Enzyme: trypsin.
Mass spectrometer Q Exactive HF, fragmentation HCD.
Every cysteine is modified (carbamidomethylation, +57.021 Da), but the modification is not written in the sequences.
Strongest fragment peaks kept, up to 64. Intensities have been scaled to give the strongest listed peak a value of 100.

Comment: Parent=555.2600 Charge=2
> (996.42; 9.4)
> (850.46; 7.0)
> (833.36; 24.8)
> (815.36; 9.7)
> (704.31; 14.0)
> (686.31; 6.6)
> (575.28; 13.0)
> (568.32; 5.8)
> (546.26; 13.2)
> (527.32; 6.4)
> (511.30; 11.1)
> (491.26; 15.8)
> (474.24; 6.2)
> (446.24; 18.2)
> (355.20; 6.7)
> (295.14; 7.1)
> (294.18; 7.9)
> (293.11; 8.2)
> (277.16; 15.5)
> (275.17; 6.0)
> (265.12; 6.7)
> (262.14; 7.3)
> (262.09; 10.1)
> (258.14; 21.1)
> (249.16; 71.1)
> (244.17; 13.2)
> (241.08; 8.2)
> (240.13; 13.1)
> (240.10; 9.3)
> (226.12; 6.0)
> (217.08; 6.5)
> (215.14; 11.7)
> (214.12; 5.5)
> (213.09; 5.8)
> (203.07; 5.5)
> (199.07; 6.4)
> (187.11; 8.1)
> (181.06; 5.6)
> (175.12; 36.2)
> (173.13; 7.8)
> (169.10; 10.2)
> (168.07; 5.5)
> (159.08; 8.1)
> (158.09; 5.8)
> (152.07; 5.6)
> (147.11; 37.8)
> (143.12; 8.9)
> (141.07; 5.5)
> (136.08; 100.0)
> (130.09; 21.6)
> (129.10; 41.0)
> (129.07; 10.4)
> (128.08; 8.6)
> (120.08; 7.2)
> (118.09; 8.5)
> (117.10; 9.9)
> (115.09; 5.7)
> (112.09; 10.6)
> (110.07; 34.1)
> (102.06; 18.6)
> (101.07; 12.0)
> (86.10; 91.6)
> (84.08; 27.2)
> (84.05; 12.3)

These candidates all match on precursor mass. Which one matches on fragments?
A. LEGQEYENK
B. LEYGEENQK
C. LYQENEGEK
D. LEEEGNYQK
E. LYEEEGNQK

Candidate E: LYEEEGNQK. The b and y ions that match come to 2 for A, 4 for B, 4 for C, 3 for D and 8 for E.

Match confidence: 99%
Assigned peaks: 84.05 -> immonium E-H2O, 84.08 -> immonium K-NH3, 86.10 -> immonium L/I, 101.07 -> immonium Q, 102.06 -> immonium E, 129.10 -> y1-H2O, 130.09 -> y1-NH3, 136.08 -> immonium Y, 147.11 -> y1, 249.16 -> a2, 258.14 -> y2-NH3, 265.12 -> internal-YE-CO, 275.17 -> y2, 277.16 -> b2, 293.11 -> internal-YE, 446.24 -> y4, 546.26 -> precursor-H2O^2+, 575.28 -> y5, 686.31 -> y6-H2O, 704.31 -> y6, 815.36 -> y7-H2O, 833.36 -> y7, 996.42 -> y8